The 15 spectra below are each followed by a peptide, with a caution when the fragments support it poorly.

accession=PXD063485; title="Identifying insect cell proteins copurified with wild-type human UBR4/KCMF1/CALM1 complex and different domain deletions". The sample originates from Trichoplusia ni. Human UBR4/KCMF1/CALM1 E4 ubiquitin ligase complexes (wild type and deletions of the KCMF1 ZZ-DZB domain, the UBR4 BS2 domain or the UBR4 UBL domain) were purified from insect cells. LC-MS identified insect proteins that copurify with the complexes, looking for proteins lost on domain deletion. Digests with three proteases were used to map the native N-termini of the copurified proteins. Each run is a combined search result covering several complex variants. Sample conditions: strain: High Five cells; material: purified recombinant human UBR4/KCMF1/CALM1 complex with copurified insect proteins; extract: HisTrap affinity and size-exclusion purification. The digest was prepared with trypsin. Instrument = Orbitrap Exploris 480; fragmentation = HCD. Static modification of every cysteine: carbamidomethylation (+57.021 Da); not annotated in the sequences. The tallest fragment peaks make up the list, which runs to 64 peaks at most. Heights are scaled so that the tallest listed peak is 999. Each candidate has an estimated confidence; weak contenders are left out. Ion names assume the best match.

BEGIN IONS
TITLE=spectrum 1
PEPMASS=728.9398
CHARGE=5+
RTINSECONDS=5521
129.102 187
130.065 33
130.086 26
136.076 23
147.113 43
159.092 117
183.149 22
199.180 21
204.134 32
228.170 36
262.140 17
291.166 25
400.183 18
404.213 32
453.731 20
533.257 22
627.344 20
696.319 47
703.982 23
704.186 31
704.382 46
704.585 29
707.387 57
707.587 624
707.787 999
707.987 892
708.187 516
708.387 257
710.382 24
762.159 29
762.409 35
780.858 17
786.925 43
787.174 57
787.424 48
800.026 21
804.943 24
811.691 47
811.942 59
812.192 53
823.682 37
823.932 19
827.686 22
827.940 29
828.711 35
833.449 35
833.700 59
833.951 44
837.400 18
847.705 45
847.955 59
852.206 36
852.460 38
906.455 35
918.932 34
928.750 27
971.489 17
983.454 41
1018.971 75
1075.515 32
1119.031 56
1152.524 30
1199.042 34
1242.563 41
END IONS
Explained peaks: none made
What it could be: none found

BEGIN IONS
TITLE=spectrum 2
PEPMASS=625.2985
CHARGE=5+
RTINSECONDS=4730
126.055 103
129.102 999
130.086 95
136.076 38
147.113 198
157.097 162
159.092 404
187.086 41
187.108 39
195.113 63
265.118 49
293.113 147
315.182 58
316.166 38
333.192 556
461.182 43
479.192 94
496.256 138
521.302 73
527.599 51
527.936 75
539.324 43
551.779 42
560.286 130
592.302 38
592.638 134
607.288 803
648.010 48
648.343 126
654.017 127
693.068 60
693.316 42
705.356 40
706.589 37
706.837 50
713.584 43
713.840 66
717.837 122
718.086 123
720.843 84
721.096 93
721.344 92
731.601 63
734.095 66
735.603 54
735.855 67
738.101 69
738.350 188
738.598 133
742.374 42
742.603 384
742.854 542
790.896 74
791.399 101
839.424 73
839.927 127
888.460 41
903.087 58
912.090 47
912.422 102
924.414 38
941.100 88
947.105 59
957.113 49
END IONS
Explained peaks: none made
What it could be: unidentified

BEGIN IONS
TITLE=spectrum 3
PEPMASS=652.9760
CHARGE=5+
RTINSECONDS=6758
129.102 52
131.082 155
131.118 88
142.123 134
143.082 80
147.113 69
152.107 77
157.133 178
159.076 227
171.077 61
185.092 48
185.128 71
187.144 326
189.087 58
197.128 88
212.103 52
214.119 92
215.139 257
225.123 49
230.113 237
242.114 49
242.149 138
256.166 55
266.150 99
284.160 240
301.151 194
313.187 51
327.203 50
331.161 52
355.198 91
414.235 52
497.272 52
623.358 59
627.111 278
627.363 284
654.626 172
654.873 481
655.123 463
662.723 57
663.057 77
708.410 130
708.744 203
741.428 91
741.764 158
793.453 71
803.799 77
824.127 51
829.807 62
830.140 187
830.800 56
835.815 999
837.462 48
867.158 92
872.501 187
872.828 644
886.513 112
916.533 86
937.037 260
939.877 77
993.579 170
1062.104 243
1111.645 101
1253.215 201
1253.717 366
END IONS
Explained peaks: 129.102 -> y1-18, 147.113 -> y1, 187.144 -> a2, 197.128 -> b2-18, 212.103 -> internal SAA-18, 214.119 -> internal AAA, 215.139 -> b2, 230.113 -> internal SAA, 256.166 -> internal AAI, 284.160 -> b3-18, 301.151 -> internal SAAA, 313.187 -> internal AIQ, 327.203 -> internal AAAI, 331.161 -> internal TSAA, 355.198 -> b4-18, 497.272 -> b6-18, 662.723 -> y18^3, 663.057 -> y18^3 iso1, 708.410 -> y19^3, 708.744 -> y19^3 iso1, 741.428 -> y20^3, 741.764 -> y20^3 iso1, 835.815 -> y23^3, 837.462 -> y7, 886.513 -> y16^2, 937.037 -> y17^2, 939.877 -> y26^3, 993.579 -> y18^2, 1062.104 -> y19^2, 1111.645 -> y20^2, 1253.215 -> y23^2, 1253.717 -> y23^2 iso1
What it could be:
1. LTSAAAIQPSVVHITGPLIRILGDRFNSSVK, probability 0.90
Bonds covered: 10 of 30; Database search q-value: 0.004; Stretches of unproven order: L1-T2, S3-A5, A6-Q8, P9-V11, G16-D24, R25-V30

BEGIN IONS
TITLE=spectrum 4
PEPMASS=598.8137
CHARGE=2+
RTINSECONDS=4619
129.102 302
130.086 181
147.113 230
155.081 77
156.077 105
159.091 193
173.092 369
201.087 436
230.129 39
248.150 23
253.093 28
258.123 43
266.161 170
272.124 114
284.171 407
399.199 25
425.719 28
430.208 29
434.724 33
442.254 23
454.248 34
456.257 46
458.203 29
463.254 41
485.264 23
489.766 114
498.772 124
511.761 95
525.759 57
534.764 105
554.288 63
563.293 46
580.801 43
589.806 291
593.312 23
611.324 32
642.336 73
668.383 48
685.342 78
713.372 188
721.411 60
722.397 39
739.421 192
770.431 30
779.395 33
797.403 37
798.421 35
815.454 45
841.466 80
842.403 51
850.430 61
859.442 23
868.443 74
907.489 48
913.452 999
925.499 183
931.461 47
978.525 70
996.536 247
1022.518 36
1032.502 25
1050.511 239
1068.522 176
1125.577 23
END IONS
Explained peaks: 129.102 -> y1-18, 130.086 -> y1-17, 147.113 -> y1, 159.091 -> imm W, 173.092 -> a2, 201.087 -> b2, 266.161 -> y2-18, 272.124 -> internal EAA, 284.171 -> y2, 442.254 -> internal WVR, 456.257 -> internal VREA, 489.766 -> y8-18^2, 498.772 -> y8^2, 525.759 -> b9^2, 554.288 -> y9-18^2, 563.293 -> y9^2, 589.806 -> parent-18^2, 642.336 -> b5, 913.452 -> b8, 978.525 -> y8-18, 996.536 -> y8, 1022.518 -> a9, 1032.502 -> b9-18, 1050.511 -> b9, 1125.577 -> y9
What it could be:
1. AEWVREAAHK, probability 0.85
2. other, probability 0.15
Bonds covered: 5 of 9; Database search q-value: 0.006; Stretches of unproven order: W3-R5, E6-A8

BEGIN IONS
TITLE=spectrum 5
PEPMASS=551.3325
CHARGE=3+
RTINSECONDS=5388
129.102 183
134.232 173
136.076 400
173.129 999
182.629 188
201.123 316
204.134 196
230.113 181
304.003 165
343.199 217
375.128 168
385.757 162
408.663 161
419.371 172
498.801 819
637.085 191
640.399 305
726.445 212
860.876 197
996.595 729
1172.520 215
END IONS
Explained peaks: 129.102 -> y1-18, 173.129 -> a2, 201.123 -> b2, 204.134 -> y2, 230.113 -> internal TAG, 343.199 -> internal LTAG, 498.801 -> y9^2, 640.399 -> y12^2, 726.445 -> y14^2, 996.595 -> y9
What it could be:
1. SLTAGLLPQLNRAIGK, probability 0.90
Bonds covered: 4 of 15; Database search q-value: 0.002; Stretches of unproven order: S1-L2, T3-A4, G5-L7, P8-I14, G15-K16

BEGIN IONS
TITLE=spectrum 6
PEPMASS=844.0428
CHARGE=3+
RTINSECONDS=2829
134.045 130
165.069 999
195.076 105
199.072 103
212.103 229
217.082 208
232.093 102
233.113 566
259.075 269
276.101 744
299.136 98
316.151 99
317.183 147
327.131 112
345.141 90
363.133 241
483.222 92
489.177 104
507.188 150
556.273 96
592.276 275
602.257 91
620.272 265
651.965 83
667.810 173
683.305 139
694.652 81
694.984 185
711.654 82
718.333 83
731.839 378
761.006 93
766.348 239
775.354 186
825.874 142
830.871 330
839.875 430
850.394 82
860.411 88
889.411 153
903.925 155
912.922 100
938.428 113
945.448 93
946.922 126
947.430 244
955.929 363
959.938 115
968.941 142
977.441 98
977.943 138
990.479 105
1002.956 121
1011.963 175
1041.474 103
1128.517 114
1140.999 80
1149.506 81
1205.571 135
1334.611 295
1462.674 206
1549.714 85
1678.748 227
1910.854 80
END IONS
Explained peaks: none made
What it could be: no reliable match

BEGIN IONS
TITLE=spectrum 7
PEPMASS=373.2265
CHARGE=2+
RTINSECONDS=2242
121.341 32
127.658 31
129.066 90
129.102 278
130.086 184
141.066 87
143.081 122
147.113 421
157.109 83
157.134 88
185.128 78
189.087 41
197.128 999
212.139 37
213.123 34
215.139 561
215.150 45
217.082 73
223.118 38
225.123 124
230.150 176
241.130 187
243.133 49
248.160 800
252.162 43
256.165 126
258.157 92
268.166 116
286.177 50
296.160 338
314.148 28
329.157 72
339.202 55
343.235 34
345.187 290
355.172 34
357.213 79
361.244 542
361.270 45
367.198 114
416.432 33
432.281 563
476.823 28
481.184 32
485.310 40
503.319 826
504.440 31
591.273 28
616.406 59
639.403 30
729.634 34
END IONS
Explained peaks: 129.102 -> y1-18, 130.086 -> y1-17, 143.081 -> internal AA, 147.113 -> y1, 157.134 -> internal LA-28, 185.128 -> internal LA, 215.139 -> a2, 225.123 -> b2-18, 230.150 -> y2-18, 243.133 -> b2, 248.160 -> y2, 252.162 -> y5^2, 256.165 -> internal LAA, 286.177 -> a3, 296.160 -> b3-18, 343.235 -> y3-18, 357.213 -> internal AALT, 361.244 -> y3, 367.198 -> b4-18, 432.281 -> y4, 485.310 -> y5-18, 503.319 -> y5, 616.406 -> y6
What it could be:
1. ELAALTK, probability 0.95
Bonds covered: 6 of 6; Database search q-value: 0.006; Stretches of unproven order: none

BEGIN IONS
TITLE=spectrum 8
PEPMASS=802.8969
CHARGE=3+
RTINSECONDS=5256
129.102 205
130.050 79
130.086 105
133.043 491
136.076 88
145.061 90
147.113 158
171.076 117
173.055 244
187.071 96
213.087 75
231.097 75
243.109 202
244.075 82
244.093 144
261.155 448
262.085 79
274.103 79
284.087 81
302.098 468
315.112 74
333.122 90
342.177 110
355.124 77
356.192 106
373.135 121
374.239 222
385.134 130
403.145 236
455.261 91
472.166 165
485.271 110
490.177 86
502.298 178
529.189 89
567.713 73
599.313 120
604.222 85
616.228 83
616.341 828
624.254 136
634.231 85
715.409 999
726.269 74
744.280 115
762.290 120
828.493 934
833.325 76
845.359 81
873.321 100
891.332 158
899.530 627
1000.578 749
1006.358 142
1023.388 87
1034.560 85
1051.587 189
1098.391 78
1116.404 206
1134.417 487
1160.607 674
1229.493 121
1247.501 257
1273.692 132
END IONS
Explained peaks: none made
What it could be: unidentified

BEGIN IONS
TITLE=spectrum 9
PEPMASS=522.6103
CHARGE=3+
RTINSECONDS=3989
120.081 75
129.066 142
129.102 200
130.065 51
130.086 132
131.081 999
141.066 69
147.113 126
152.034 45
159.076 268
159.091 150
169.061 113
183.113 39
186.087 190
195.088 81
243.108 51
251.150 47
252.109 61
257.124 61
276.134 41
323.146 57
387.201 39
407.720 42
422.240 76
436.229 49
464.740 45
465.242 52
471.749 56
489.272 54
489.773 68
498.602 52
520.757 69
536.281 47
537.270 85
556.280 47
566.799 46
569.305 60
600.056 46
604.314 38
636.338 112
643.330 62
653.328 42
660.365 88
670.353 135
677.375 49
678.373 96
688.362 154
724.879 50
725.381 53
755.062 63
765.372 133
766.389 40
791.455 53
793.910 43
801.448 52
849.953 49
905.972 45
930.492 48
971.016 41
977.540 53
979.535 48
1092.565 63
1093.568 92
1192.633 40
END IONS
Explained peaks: 120.081 -> imm F, 129.102 -> y1-18, 130.086 -> y1-17, 147.113 -> y1, 387.201 -> b3, 422.240 -> y3, 537.270 -> y4, 569.305 -> b5-18, 636.338 -> y5, 660.365 -> a6, 670.353 -> b6-18, 688.362 -> b6, 765.372 -> y6, 801.448 -> b7, 930.492 -> b8
What it could be:
1. TRELSTLEVDFQK, probability 0.98
Bonds covered: 7 of 12; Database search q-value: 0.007; Stretches of unproven order: T1-E3, L4-T6, F11-Q12

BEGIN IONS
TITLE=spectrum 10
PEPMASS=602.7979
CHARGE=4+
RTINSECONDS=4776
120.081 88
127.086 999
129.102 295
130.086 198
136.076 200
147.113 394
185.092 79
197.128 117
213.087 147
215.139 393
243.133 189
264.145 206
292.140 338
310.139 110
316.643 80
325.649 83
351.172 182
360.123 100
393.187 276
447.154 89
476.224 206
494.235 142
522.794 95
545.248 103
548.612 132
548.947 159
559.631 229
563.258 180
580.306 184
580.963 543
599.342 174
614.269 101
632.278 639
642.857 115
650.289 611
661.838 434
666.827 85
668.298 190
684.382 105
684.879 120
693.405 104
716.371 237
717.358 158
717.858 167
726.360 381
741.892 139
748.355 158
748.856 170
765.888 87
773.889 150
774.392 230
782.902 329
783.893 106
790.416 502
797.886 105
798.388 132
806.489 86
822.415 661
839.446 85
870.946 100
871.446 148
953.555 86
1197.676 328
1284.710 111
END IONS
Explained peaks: none made
What it could be: unidentified

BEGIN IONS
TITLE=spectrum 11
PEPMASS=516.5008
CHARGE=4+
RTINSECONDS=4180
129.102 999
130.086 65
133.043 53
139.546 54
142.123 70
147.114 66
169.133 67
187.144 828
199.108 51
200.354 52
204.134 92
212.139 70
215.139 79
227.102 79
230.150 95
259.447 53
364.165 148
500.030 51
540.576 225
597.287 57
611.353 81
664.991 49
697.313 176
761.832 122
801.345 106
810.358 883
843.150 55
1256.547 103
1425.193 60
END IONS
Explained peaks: 129.102 -> y1-18, 130.086 -> y1-17, 133.043 -> imm C(cam), 147.114 -> y1, 187.144 -> a2, 199.108 -> internal PE-28, 204.134 -> y2, 212.139 -> internal TK-18, 215.139 -> b2, 227.102 -> internal PE, 230.150 -> internal TK, 364.165 -> y3, 540.576 -> y13^3, 597.287 -> b10-18^2, 697.313 -> y11^2, 761.832 -> y12^2, 810.358 -> y13^2
What it could be:
1. TLTKPESCFFRNAFCGK, probability 0.90
Bonds covered: 7 of 16; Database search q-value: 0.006; Stretches of unproven order: T1-L2, T3-K4, S7-F14

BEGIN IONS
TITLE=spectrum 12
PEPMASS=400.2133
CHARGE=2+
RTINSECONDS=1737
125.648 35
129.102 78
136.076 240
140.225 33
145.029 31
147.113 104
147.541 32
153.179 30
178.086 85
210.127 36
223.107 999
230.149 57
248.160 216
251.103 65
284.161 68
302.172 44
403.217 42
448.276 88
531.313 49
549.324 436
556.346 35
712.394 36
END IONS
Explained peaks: 129.102 -> y1-18, 136.076 -> imm Y, 147.113 -> y1, 223.107 -> a2, 230.149 -> y2-18, 248.160 -> y2, 251.103 -> b2, 284.161 -> internal TSL-18, 302.172 -> internal TSL, 403.217 -> internal TSLT, 448.276 -> y4, 531.313 -> y5-18, 549.324 -> y5, 712.394 -> y6
What it could be:
1. SYTSLTK, probability 0.90
Bonds covered: 5 of 6; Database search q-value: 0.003; Stretches of unproven order: S4-L5

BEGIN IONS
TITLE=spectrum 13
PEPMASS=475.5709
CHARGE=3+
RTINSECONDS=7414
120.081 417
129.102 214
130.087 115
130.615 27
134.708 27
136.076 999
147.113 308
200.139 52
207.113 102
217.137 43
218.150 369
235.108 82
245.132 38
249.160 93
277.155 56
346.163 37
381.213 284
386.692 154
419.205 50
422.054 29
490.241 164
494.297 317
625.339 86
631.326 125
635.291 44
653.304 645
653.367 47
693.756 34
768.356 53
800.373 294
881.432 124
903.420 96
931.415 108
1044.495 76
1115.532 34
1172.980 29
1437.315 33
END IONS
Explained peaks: none made
What it could be: none found

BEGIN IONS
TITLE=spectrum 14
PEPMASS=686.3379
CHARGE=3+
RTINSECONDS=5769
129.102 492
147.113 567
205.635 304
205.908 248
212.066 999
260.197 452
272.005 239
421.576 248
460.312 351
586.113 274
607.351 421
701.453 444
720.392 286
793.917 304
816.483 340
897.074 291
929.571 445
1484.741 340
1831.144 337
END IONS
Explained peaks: 129.102 -> y1-18, 147.113 -> y1, 212.066 -> b2-17, 260.197 -> y2, 460.312 -> y4, 607.351 -> y10^2, 701.453 -> y6, 816.483 -> y7, 929.571 -> y8
What it could be:
1. NNNEEENHFLDLQSLIK, probability 0.90
Bonds covered: 7 of 16; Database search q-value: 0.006; Stretches of unproven order: N1-N7, H8-F9, L12-Q13, S14-L15

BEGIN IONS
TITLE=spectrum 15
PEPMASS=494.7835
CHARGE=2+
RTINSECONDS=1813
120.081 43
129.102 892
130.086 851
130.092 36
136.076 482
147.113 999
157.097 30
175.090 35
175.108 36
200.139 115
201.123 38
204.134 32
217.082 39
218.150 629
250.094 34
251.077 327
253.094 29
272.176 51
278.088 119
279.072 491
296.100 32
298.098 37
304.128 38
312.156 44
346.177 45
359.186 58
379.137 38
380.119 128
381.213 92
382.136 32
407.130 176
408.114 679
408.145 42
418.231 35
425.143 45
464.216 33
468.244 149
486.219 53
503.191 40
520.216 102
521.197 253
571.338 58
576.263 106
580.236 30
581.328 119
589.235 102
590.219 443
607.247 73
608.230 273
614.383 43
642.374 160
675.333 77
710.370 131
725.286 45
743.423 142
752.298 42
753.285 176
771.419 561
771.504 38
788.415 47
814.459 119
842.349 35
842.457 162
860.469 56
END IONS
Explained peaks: 129.102 -> y1-18, 130.086 -> y1-17, 147.113 -> y1, 175.090 -> a2, 200.139 -> y2-18, 201.123 -> y2-17, 218.150 -> y2, 359.186 -> b3, 418.231 -> y4, 571.338 -> b5, 614.383 -> a6, 642.374 -> b6, 743.423 -> a7, 771.419 -> b7, 814.459 -> a8, 842.457 -> b8
What it could be:
1. AMRVIAEAK, probability 0.75
2. other, probability 0.25